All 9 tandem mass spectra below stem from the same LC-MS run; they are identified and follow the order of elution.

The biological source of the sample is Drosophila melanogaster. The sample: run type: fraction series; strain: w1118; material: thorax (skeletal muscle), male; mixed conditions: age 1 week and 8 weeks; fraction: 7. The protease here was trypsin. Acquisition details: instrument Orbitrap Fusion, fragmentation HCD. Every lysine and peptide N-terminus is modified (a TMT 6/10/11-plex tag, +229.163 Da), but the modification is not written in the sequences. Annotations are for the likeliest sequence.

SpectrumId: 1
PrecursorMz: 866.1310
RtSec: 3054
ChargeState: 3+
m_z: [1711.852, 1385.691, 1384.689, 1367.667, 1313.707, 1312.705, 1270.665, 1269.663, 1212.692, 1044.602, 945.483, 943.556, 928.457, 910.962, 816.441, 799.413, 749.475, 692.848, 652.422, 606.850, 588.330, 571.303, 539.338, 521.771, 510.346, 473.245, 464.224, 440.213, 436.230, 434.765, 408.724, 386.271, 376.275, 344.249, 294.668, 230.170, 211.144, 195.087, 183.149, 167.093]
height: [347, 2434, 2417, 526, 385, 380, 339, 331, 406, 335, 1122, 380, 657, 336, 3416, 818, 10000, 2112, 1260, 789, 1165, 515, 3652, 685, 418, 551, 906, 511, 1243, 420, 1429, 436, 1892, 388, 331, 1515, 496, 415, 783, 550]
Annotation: 749.475: y4 | 539.338: y2 | 816.441: b5 | 1385.691: b10 M+1 | 1384.689: b10 | 692.848: b10(2+) | 376.275: y1 | 230.170: intact tag | 408.724: b5(2+) | 652.422: y3 | 588.330: b3 | 945.483: b6 | 464.224: PATGH internal | 799.413: b5-NH3 | 606.850: y9(2+) | 183.149: PL-CO internal | 521.771: b7(2+) | 928.457: b6-NH3 | 473.245: b6(2+) | 167.093: GH-CO internal | 1367.667: b10-NH3 | 571.303: b3-NH3 | 440.213: PLND internal | 211.144: PL internal | 386.271: b1 | 195.087: GH internal | 1212.692: y9 | 943.556: y6 | 1270.665: b9 M+1 | 1044.602: y7 | 1269.663: b9 | 294.668: b3(2+)
Proposed peptide: RSDLDEPLNDPATGHPIYK
Estimated confidence: almost certain
Other candidates: n/a
Calculated mass: 2595.3699 Da | Precursor error: +0.5 ppm | Share of listed intensity explained: 92% | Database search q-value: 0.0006 | Source protein: V-type proton ATPase subunit a (Vha100-2, Q9VE75) | Position in protein: 199-217 | Protein's organism: Drosophila melanogaster | Order not fixed by the main ion series: S2-D3, L4-D5, L8-N9, P11-A12, G14-H15

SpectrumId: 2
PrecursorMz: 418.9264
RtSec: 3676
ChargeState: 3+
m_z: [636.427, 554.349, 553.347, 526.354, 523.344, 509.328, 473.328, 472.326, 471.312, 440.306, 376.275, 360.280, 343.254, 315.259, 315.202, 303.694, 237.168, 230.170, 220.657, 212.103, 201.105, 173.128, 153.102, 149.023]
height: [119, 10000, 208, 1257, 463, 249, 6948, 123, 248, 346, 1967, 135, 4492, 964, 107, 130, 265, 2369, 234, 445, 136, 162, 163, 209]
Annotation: 554.349: b3 | 473.328: y2 | 343.254: b1 | 230.170: intact tag | 376.275: y1 | 526.354: a3 | 315.259: a1 | 212.103: PN internal | 440.306: b2 | 237.168: y2(2+)
Proposed peptide: IPNPMPK
Estimated confidence: highly likely
Other candidates: n/a
Calculated mass: 1253.7572 Da | Precursor error: +0.2 ppm | Share of listed intensity explained: 92% | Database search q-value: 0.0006 | Source protein: PDZ and LIM domain protein Zasp (Zasp52, A1ZA47) | Position in protein: 853-859 | Protein's organism: Drosophila melanogaster | Order not fixed by the main ion series: P4-M5

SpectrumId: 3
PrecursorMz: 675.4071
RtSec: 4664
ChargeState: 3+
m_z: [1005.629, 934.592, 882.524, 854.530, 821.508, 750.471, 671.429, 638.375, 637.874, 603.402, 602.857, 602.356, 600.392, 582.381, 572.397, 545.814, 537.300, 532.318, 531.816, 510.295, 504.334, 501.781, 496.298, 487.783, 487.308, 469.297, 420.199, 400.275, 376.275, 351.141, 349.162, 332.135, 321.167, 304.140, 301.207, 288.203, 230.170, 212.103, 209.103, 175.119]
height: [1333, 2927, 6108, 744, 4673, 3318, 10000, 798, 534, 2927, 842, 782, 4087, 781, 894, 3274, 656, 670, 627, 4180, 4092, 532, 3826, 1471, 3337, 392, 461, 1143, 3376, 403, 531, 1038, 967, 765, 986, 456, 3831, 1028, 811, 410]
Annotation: 671.429: b5 | 882.524: b7 | 821.508: y5 | 510.295: b8(2+) | 504.334: y2 | 600.392: b4 | 230.170: intact tag | 376.275: y1 | 487.308: b3 | 750.471: y4 | 545.814: b9(2+) | 603.402: y3 | 934.592: y6 | 1005.629: y7 | 400.275: b2 | 212.103: PN internal | 301.207: b1 | 572.397: a4 | 602.857: b10(2+) M+1 | 209.103: HA internal | 638.375: b11(2+) M+1 | 602.356: b10(2+) | 582.381: b4-H2O | 854.530: a7 | 537.300: b9-NH3(2+) | 637.874: b11(2+) | 501.781: b8-NH3(2+) | 349.162: PNH internal | 420.199: APNH internal | 469.297: b3-H2O
Proposed peptide: AVSIAPNHAIAFVQK
Estimated confidence: almost certain
Other candidates: n/a
Calculated mass: 2023.1984 Da | Precursor error: +0.5 ppm | Share of listed intensity explained: 87% | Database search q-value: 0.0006 | Source protein: RE66761p (Tom70, Q8MT29) | Position in protein: 394-408 | Protein's organism: Drosophila melanogaster | Order not fixed by the main ion series: P6-N7

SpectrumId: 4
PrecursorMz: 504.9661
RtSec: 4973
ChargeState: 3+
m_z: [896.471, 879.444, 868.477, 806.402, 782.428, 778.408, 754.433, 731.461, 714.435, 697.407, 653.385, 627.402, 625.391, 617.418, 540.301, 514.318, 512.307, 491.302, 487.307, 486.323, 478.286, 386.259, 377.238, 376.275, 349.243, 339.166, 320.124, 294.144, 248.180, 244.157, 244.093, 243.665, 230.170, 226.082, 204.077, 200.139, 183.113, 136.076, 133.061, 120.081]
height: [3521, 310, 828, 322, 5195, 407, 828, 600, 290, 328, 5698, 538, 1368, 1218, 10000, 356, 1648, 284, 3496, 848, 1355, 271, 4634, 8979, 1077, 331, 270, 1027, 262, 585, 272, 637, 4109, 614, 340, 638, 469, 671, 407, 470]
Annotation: 540.301: b2 | 376.275: y1 | 653.385: b3 | 782.428: b4 | 377.238: b1 | 230.170: intact tag | 896.471: b5 | 512.307: a2 | 625.391: a3 | 617.418: y3 | 349.243: a1 | 486.323: y2-H2O | 754.433: a4 | 868.477: a5 | 136.076: imm. Y | 226.082: EN-H2O internal | 731.461: y4 | 244.157: y2-NH3(2+) | 120.081: imm. F | 879.444: b5-NH3 | 714.435: y4-NH3 | 244.093: EN internal
Proposed peptide: FYIENLQK
Estimated confidence: almost certain
Other candidates: n/a
Calculated mass: 1511.8754 Da | Precursor error: +0.7 ppm | Share of listed intensity explained: 82% | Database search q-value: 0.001 | Order not fixed by the main ion series: L6-Q7

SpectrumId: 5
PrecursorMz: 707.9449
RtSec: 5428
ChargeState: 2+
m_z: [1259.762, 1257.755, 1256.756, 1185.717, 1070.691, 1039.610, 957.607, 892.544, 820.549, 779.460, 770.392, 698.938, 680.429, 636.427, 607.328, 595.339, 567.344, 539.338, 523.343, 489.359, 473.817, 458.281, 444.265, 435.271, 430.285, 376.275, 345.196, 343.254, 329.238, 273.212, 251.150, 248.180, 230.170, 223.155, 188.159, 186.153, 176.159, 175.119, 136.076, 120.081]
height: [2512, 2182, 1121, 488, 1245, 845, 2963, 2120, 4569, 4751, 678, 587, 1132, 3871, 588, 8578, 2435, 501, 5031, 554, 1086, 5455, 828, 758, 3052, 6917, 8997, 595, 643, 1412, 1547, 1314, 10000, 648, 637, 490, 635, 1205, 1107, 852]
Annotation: 230.170: intact tag | 345.196: b1 | 595.339: b3 | 376.275: y1 | 458.281: b2 | 523.343: y2 | 779.460: b5 | 820.549: y5 | 636.427: y3 | 430.285: a2 | 957.607: y6 | 567.344: a3 | 892.544: b6 | 251.150: IH internal | 1070.691: y7 | 120.081: imm. F | 1039.610: b7 | 435.271: IHLA internal | 223.155: IH-CO internal | 698.938: prec-H2O(2+)
Proposed peptide: DIHLALFK
Estimated confidence: almost certain
Other candidates: n/a
Calculated mass: 1413.8750 Da | Precursor error: +0.2 ppm | Share of listed intensity explained: 79% | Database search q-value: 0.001 | Source protein: GH10454p (Dmel\CG10562, Q961Q8) | Position in protein: 334-341 | Protein's organism: Drosophila melanogaster | Order not fixed by the main ion series: L4-A5

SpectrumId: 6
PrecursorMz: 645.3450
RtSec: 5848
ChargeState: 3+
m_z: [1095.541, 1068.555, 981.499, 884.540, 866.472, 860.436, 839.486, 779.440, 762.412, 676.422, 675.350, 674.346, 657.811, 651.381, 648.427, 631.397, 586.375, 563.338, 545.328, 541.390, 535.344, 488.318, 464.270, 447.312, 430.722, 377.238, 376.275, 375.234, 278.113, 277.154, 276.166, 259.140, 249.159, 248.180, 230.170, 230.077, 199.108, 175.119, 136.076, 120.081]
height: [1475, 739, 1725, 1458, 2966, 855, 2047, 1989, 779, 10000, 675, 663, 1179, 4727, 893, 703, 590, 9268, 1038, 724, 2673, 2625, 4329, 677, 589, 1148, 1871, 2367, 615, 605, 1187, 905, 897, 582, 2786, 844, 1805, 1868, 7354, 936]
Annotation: 676.422: b4 | 563.338: b3 | 136.076: imm. Y | 651.381: y5 | 464.270: b2 | 866.472: y7 | 230.170: intact tag | 535.344: a3 | 488.318: y4 | 375.234: y3 | 839.486: b5 | 779.440: y6 | 175.119: y1 | 981.499: y8 | 1095.541: y9 | 276.166: y2 | 377.238: b1 | 545.328: b3-H2O | 120.081: imm. F | 259.140: y2-NH3 | 249.159: LY-CO internal | 648.427: a4 | 230.077: ND internal | 762.412: y6-NH3 | 1068.555: b7 | 278.113: YN internal | 277.154: LY internal
Proposed peptide: FSVLYNDSQYIVTR
Estimated confidence: almost certain
Other candidates: n/a
Calculated mass: 1933.0148 Da | Precursor error: -0.9 ppm | Share of listed intensity explained: 85% | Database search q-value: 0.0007 | Order not fixed by the main ion series: none

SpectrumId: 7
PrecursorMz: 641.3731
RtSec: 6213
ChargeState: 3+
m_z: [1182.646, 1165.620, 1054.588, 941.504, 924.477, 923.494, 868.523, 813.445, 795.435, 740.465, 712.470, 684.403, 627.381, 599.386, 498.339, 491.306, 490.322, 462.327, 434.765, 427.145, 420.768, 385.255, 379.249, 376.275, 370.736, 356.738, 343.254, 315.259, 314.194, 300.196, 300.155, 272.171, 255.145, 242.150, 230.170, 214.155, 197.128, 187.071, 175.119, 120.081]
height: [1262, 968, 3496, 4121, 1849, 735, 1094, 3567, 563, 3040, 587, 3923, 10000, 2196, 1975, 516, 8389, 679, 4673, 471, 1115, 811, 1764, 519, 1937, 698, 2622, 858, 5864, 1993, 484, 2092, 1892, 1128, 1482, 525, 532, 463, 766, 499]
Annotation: 627.381: b3 | 490.322: b2 | 314.194: b3(2+) | 434.765: b5(2+) | 941.504: y8 | 684.403: y6 | 813.445: y7 | 1054.588: y9 | 740.465: b4 | 343.254: b1 | 599.386: a3 | 272.171: y2 | 498.339: y4 | 370.736: b4(2+) | 255.145: y2-NH3 | 924.477: y8-NH3 | 230.170: intact tag | 1182.646: y10 | 242.150: LQ internal | 868.523: b5 | 1165.620: y10-NH3 | 315.259: a1 | 385.255: y3 | 175.119: y1 | 923.494: y8-H2O | 462.327: a2 | 712.470: a4 | 795.435: y7-H2O | 214.155: LQ-CO internal | 491.306: b6(2+) | 120.081: imm. F | 300.155: GEL internal | 187.071: EG internal
Proposed peptide: IFHLQIQEGELLPR
Estimated confidence: highly likely
Other candidates: IFHLQIQEEGLLPR (less likely)
Two adjacent residues could be the other way round.
Calculated mass: 1921.0988 Da | Precursor error: -0.7 ppm | Share of listed intensity explained: 91% | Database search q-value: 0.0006 | Source protein: LD24308p (orion, Q9W3M4) | Position in protein: 451-464 | Protein's organism: Drosophila melanogaster | Order not fixed by the main ion series: G9-E10

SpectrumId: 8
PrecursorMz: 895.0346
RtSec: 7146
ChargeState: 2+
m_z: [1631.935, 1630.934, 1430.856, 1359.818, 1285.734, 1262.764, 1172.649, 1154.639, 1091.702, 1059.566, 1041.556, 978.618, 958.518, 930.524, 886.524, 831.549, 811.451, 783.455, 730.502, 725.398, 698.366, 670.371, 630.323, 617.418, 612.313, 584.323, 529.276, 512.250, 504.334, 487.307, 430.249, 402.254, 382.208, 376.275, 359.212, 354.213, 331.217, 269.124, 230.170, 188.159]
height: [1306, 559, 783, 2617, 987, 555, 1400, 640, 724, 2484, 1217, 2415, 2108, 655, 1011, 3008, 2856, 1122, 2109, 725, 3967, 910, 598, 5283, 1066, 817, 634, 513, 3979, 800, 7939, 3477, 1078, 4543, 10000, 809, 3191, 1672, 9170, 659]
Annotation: 359.212: b1 | 230.170: intact tag | 430.249: b2 | 617.418: y3 | 376.275: y1 | 504.334: y2 | 698.366: b5 | 402.254: a2 | 331.217: a1 | 831.549: y5 | 811.451: b6 | 1359.818: y10 | 1059.566: b8 | 978.618: y6 | 730.502: y4 | 958.518: b7 | 269.124: PGN internal | 1172.649: b9 | 1041.556: b8-H2O | 783.455: a6 | 382.208: PGNL internal | 886.524: prec-NH3(2+) | 1285.734: b10 | 670.371: a5 | 584.323: b4 | 487.307: y2-NH3 | 1430.856: y11 | 1091.702: y7 | 930.524: a7 | 1154.639: b9-H2O | 529.276: PGNLF internal | 630.323: PGNLFT internal | 1262.764: y9
Proposed peptide: EAPGNLFTILQK
Estimated confidence: almost certain
Other candidates: n/a
Calculated mass: 1788.0551 Da | Precursor error: -0.3 ppm | Share of listed intensity explained: 94% | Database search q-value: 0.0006 | Source protein: Calpain-A (CalpA, Q11002) | Position in protein: 257-268 | Protein's organism: Drosophila melanogaster | Order not fixed by the main ion series: none

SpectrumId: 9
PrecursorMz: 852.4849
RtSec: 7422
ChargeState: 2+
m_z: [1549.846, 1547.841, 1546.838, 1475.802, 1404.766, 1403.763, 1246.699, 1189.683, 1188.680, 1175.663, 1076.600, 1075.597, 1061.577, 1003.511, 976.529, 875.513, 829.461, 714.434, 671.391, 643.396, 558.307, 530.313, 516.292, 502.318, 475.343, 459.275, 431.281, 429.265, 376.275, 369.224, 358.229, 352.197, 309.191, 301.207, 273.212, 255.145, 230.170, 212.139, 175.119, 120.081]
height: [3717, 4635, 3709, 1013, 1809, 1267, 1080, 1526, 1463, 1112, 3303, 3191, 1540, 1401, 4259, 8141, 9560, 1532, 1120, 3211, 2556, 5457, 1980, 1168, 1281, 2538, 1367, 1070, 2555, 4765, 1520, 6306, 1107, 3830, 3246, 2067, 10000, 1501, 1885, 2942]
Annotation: 230.170: intact tag | 829.461: b7 | 875.513: y7 | 352.197: y3-NH3 | 530.313: b4 | 369.224: y3 | 976.529: b8 | 301.207: b1 | 1076.600: b9 M+1 | 273.212: a1 | 643.396: b5 | 1075.597: b9 | 120.081: imm. F | 459.275: b3 | 255.145: y2-NH3 | 516.292: y4 | 175.119: y1 | 1404.766: y13 M+1 | 1061.577: y9 | 714.434: b6 | 1189.683: b10 M+1 | 358.229: b2 | 1188.680: b10 | 431.281: a3 | 1403.763: y13 | 502.318: a4
Proposed peptide: AGTAIADFVIFPPR
Estimated confidence: almost certain
Other candidates: n/a
Calculated mass: 1702.9609 Da | Precursor error: -3.3 ppm | Share of listed intensity explained: 76% | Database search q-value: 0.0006 | Source protein: Homogentisate 1,2-dioxygenase (Hgd, Q9VKJ0) | Position in protein: 308-321 | Protein's organism: Drosophila melanogaster | Order not fixed by the main ion series: none